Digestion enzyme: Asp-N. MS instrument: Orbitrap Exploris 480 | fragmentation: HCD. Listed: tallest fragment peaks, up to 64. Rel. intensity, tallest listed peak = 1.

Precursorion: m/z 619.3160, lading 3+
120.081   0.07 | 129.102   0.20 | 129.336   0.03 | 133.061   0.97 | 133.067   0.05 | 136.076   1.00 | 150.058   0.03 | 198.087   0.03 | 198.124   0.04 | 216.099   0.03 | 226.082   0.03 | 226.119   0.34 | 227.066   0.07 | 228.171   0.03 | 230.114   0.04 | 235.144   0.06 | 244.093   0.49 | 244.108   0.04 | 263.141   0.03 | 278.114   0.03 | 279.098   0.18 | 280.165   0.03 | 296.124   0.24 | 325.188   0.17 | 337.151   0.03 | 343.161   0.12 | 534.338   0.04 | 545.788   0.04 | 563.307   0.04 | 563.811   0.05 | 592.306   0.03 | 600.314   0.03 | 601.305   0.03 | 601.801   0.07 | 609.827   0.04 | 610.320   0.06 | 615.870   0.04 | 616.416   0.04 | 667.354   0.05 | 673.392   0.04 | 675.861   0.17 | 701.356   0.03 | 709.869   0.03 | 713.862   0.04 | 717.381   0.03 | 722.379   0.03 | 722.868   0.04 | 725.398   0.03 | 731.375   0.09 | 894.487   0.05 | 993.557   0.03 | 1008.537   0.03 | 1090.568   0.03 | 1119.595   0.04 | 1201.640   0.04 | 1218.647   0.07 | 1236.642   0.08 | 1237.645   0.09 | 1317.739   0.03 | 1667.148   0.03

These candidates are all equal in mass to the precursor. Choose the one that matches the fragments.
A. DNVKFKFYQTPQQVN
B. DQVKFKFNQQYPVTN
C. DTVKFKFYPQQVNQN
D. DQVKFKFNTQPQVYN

D

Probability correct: 99%
Peak annotations:
* 120.081 = F immonium
* 133.061 = y1
* 136.076 = Y immonium
* 198.124 = int. QP-CO
* 216.099 = a2
* 226.082 = b2-H2O
* 226.119 = int. QP
* 227.066 = b2-NH3
* 228.171 = int. VK
* 230.114 = int. TQ
* 235.144 = int. VY-CO
* 244.093 = b2
* 263.141 = int. VY
* 278.114 = y2-H2O
* 279.098 = y2-NH3
* 296.124 = y2
* 325.188 = int. PQV
* 343.161 = b3
* 545.788 = b9-H2O^2
* 600.314 = b5-H2O
* 667.354 = b11^2
* 722.379 = b12-H2O^2
* 722.868 = b12-NH3^2
* 731.375 = b12^2
* 1090.568 = b9-H2O
* 1236.642 = b10
* 1237.645 = b10 iso1